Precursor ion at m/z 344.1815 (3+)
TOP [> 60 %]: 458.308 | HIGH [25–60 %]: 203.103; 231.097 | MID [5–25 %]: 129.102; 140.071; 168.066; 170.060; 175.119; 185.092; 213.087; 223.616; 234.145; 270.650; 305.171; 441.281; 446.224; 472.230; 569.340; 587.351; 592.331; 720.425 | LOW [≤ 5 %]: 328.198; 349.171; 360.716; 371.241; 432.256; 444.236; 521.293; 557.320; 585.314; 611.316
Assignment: WRELPDSK - 0.90
Mods: none; Chemical formula: C46H71N13O14; Mass error: -1.6 ppm; Share of listed intensity explained: 18%; Bonds covered: 4 of 7; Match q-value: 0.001; Taxon: Homo sapiens; Residues whose order the peaks leave open: W1-E3, S7-K8
Fragment matches: {"234.145": "y2", "349.171": "y3", "446.224": "y4", "223.616": "y4^2", "472.230": "b3", "585.314": "b4", "129.102": "y1-H2O", "444.236": "a3", "557.320": "a4"}

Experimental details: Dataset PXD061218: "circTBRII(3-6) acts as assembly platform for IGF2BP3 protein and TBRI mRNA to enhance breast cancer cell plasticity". The biological source of the sample is Homo sapiens. The protein sample was treated with trypsin for digestion. Spectra from Orbitrap Exploris 480, fragmentation method HCD.